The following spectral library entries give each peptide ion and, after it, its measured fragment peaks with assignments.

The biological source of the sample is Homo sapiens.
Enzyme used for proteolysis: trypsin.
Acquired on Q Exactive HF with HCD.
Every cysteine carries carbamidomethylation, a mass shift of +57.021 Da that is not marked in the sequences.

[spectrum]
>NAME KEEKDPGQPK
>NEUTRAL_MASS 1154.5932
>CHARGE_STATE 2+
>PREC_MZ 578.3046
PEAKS
* 84.045 (I=7) "imm E-H2O"
* 84.081 (I=56) "imm K-NH3"
* 101.071 (I=7) "imm Q"
* 101.108 (I=7) "a1"
* 102.055 (I=9) "imm E"
* 110.072 (I=10)
* 129.103 (I=100) "y1-H2O"
* 130.086 (I=9) "y1-NH3"
* 147.113 (I=20) "y1"
* 175.119 (I=10)
* 226.155 (I=10) "y2-H2O"
* 240.134 (I=19) "b2-H2O"
* 244.166 (I=55) "y2"
* 249.099 (I=10)
* 258.145 (I=8) "b2"
* 275.209 (I=8)
* 283.142 (I=9) "int. PGQ"
* 354.215 (I=19) "y3-H2O"
* 355.072 (I=10)
* 356.071 (I=13)
* 445.643 (I=8)
* 464.199 (I=9)
* 505.251 (I=8) "b9++"
* 515.287 (I=7) "b4"
* 526.300 (I=88) "y5"
* 529.823 (I=12)
* 544.260 (I=11)
* 569.304 (I=18) "prec-H2O++"
* 569.793 (I=22) "prec-NH3++"
* 612.301 (I=23) "b5-H2O"
* 613.293 (I=9)
* 630.310 (I=28) "b5"
* 641.326 (I=8) "y6"
* 784.369 (I=7)
* 800.404 (I=7)
* 801.402 (I=14)
* 833.368 (I=9)
* 898.464 (I=17) "y8"
* 912.440 (I=27) "b8"
* 1027.503 (I=13) "y9"
Match confidence: 99%

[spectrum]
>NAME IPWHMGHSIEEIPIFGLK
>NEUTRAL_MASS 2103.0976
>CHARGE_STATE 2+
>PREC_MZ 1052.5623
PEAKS
* 147.113 (I=17) "y1"
* 175.119 (I=33)
* 183.150 (I=22) "a2"
* 211.145 (I=19) "b2"
* 215.140 (I=17) "int. IE-CO"
* 243.134 (I=32) "int. IE"
* 267.109 (I=27)
* 314.172 (I=41)
* 317.220 (I=23) "y3"
* 338.147 (I=35)
* 464.289 (I=42) "y4"
* 534.287 (I=17) "b4"
* 606.322 (I=15)
* 659.306 (I=36) "b11++"
* 674.425 (I=100) "y6"
* 675.437 (I=17)
* 693.378 (I=19)
* 715.844 (I=21) "b12++"
* 764.376 (I=17) "b13++"
* 787.509 (I=15) "y7"
* 854.449 (I=53) "y15++"
* 859.400 (I=16) "b7"
* 947.490 (I=23) "y16++"
* 996.019 (I=47) "y17++"
* 1034.487 (I=22)
* 1043.543 (I=32) "prec-H2O++"
* 1133.556 (I=15)
* 1236.669 (I=17)
* 1245.706 (I=24) "y11"
* 1317.610 (I=52) "b11"
* 1356.600 (I=26)
* 1382.780 (I=18) "y12"
* 1430.689 (I=69) "b12"
* 1439.800 (I=38) "y13"
* 1469.693 (I=22)
* 1481.790 (I=18)
* 1482.825 (I=16)
* 1570.827 (I=26) "y14"
* 1766.885 (I=56)
* 1767.839 (I=30)
Match confidence: 99%